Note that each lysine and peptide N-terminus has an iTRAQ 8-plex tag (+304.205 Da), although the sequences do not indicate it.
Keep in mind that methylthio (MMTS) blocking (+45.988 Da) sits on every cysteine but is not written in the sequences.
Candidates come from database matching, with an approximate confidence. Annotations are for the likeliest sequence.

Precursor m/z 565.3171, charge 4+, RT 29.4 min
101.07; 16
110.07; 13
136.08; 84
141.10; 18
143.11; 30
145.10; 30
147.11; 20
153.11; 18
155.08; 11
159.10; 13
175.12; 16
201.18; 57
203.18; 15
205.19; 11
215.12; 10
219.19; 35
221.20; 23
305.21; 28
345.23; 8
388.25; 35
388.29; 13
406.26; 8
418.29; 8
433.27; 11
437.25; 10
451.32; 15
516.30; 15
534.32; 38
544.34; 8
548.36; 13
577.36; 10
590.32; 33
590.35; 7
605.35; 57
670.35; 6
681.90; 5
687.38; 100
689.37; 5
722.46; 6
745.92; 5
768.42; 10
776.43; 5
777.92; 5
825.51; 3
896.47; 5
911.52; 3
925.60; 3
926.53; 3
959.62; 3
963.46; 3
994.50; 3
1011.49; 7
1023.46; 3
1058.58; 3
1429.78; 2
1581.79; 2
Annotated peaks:
* 687.38 = y7
* 136.08 = immonium Y
* 605.35 = b3
* 534.32 = b2
* 590.32 = y6
* 305.21 = whole tag
* 101.07 = immonium Q
* 175.12 = y1
* 516.30 = b2-H2O
* 155.08 = int PG
* 577.36 = a3
* 768.42 = b4
* 406.26 = b1
* 345.23 = y3
* 1011.49 = b6
* 670.35 = y7-NH3
* 745.92 = y11++
* 777.92 = b8-NH3++
* 896.47 = b5
* 994.50 = b6-NH3
Suggested sequence: TQAYQDQKPGTSGLR (firm, 99%)
Chemical formula: C83[13C]14H160N28[15N]2O31 | Calculated mass: 2257.2276 Da | Explained intensity: 50% | Measured neutral mass: 2257.239 Da

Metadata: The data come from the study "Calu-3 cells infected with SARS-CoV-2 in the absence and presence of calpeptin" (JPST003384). Sample species: Homo sapiens. The sample: strain: Calu-3; material: cells. The peptides come from proteins digested with trypsin. Measured on TripleTOF 5600.